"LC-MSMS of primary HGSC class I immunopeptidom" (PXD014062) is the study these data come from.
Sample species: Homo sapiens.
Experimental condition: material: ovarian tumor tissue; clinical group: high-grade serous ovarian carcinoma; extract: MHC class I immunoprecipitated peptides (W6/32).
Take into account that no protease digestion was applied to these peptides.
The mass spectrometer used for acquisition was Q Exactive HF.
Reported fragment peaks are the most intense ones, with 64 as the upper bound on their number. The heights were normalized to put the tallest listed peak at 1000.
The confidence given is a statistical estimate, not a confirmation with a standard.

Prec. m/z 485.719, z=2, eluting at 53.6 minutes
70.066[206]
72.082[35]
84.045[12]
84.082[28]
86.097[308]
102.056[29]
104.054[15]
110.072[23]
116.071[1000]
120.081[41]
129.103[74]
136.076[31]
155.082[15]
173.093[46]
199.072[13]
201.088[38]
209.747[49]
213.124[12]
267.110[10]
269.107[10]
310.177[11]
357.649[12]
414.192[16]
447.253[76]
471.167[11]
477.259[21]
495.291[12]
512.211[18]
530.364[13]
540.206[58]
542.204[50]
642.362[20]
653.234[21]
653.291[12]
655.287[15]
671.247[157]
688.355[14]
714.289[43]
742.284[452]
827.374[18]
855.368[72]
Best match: AESDHMAIP (0.98)
Molecular formula: C40H63N11O15S | Calculated mass: 969.4226 Da | Explained intensity: 81% | Bond coverage: 5 of 8 | From protein: Germinal-center associated nuclear protein (MCM3AP, O60318) | Residues: 370-378 | Species: Homo sapiens | Precursor neutral mass: 969.423 Da | Order taken from the database: A1-E2, S3-H5
Fragment annotation:
70.066[206] (imm(P))
72.082[35] (unknown)
84.045[12] (imm(E-H2O))
84.082[28] (unknown)
86.097[308] (imm(L/I))
102.056[29] (imm(E))
104.054[15] (imm(M))
110.072[23] (imm(H))
116.071[1000] (y1)
120.081[41] (unknown)
129.103[74] (unknown)
136.076[31] (unknown)
155.082[15] (unknown)
173.093[46] (a2)
199.072[13] (unknown)
201.088[38] (b2)
209.747[49] (unknown)
213.124[12] (unknown)
267.110[10] (unknown)
269.107[10] (HM internal)
310.177[11] (unknown)
357.649[12] (unknown)
414.192[16] (unknown)
447.253[76] (unknown)
471.167[11] (SDHM internal)
477.259[21] (unknown)
495.291[12] (unknown)
512.211[18] (a5)
530.364[13] (unknown)
540.206[58] (b5)
542.204[50] (unknown)
642.362[20] (unknown)
653.234[21] (b6-H2O)
653.291[12] (unknown)
655.287[15] (unknown)
671.247[157] (b6)
688.355[14] (unknown)
714.289[43] (a7)
742.284[452] (b7)
827.374[18] (a8)
855.368[72] (b8)